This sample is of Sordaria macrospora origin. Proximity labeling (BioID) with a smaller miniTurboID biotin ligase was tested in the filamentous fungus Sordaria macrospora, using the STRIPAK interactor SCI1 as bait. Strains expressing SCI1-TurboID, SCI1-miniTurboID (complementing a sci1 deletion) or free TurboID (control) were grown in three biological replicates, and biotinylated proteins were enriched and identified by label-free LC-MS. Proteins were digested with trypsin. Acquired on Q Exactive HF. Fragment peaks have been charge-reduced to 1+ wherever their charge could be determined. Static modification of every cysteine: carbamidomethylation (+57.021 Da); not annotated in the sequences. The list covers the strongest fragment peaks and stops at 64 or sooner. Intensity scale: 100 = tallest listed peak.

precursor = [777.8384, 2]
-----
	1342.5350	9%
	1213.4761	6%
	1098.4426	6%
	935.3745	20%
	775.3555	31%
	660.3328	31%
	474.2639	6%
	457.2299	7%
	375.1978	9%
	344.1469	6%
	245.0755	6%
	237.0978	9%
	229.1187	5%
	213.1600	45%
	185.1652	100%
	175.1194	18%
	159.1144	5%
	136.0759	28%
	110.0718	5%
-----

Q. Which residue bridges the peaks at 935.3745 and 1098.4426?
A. That is a gap of 163.0681, so it matches tyrosine (Y) (residue mass 163.0633).

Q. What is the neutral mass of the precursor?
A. By the relation M = (m/z − 1.00728) × 2, M is 1553.662 Da.

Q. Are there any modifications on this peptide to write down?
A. Yes, list deamidation on N7.

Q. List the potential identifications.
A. IVEDYCN[Deamidated]GEVAER (0.99)

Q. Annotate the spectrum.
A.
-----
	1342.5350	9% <y11>
	1213.4761	6% <y10>
	1098.4426	6% <y9>
	935.3745	20% <y8>
	775.3555	31% <y7>
	660.3328	31% <y6>
	474.2639	6% <y4>
	457.2299	7% <b4>
	375.1978	9% <y3>
	344.1469	6% <VED internal>
	245.0755	6% <ED internal>
	237.0978	9% <?>
	229.1187	5% <VE internal>
	213.1600	45% <b2>
	185.1652	100% <a2>
	175.1194	18% <y1>
	159.1144	5% <?>
	136.0759	28% <immonium Y>
	110.0718	5% <?>
-----

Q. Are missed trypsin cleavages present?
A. Missed cleavages: none.